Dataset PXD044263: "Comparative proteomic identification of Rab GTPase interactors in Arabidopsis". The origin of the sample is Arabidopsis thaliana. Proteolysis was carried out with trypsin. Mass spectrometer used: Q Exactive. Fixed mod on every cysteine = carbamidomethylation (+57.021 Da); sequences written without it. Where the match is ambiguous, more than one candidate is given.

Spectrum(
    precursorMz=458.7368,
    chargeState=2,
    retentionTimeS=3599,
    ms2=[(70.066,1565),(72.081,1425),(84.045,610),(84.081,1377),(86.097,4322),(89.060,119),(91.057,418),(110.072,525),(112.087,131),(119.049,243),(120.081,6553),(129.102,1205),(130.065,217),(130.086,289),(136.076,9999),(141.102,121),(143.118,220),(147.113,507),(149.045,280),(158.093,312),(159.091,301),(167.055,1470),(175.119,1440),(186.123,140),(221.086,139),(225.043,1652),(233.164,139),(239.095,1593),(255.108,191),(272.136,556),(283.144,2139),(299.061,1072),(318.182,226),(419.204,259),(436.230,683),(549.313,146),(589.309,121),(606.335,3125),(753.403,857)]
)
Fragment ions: 175.119 -> y1 | 436.230 -> y3 | 549.313 -> y4 | 606.335 -> y5 | 753.403 -> y6 | 158.093 -> y1-NH3 | 272.136 -> y2-NH3 | 419.204 -> y3-NH3 | 589.309 -> y5-NH3 | 283.144 -> a2 | 318.182 -> int FGI | 86.097 -> immonium L/I | 112.087 -> immonium R-NH3 | 120.081 -> immonium F | 136.076 -> immonium Y
Potential peptides:
#1 YFGIFNR | firm
Molecular formula: C45H61N11O10
Precursor error: -1.4 ppm
Explained intensity: 66%
Order not fixed by the main ion series: F5-N6